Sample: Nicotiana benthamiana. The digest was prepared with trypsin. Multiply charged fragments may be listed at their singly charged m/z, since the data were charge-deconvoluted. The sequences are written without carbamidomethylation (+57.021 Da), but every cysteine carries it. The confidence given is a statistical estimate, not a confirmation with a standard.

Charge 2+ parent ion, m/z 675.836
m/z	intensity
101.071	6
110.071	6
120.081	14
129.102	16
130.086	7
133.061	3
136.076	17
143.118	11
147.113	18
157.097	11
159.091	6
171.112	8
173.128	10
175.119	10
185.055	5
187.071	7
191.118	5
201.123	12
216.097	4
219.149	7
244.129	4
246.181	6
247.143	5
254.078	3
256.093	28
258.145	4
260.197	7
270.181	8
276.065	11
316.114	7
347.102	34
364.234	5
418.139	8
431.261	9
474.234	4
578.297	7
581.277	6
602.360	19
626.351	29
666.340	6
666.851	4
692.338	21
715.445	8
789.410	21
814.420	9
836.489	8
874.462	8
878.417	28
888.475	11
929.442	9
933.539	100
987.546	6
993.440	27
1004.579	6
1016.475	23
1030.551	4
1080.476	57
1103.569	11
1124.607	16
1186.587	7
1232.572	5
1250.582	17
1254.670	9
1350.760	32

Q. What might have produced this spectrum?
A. DCAAPPLPPGDLK (prob. 90%)

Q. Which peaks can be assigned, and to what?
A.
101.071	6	?
110.071	6	?
120.081	14	?
129.102	16	y1-H2O
130.086	7	y1-NH3
133.061	3	?
136.076	17	?
143.118	11	?
147.113	18	y1
157.097	11	?
159.091	6	?
171.112	8	?
173.128	10	?
175.119	10	?
185.055	5	?
187.071	7	?
191.118	5	?
201.123	12	?
216.097	4	?
219.149	7	?
244.129	4	?
246.181	6	?
247.143	5	?
254.078	3	?
256.093	28	?
258.145	4	?
260.197	7	y2
270.181	8	?
276.065	11	b2
316.114	7	?
347.102	34	b3
364.234	5	?
418.139	8	b4
431.261	9	?
474.234	4	?
578.297	7	?
581.277	6	?
602.360	19	?
626.351	29	y6
666.340	6	?
666.851	4	?
692.338	21	?
715.445	8	?
789.410	21	?
814.420	9	?
836.489	8	y8
874.462	8	?
878.417	28	?
888.475	11	?
929.442	9	?
933.539	100	y9
987.546	6	y10-NH3
993.440	27	?
1004.579	6	y10
1016.475	23	?
1030.551	4	?
1080.476	57	?
1103.569	11	?
1124.607	16	?
1186.587	7	?
1232.572	5	?
1250.582	17	?
1254.670	9	?
1350.760	32	?

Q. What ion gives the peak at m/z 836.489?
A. The m/z 836.489 peak is y8, meaning the last 8 residues (PLPPGDLK), charge 1+.

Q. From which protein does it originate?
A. Zinc finger protein GIS2-like isoform X1 (LOC104228369, A0A1U7WY08, Nicotiana sylvestris), residues 123 to 135; number of other genes with the same peptide: 2.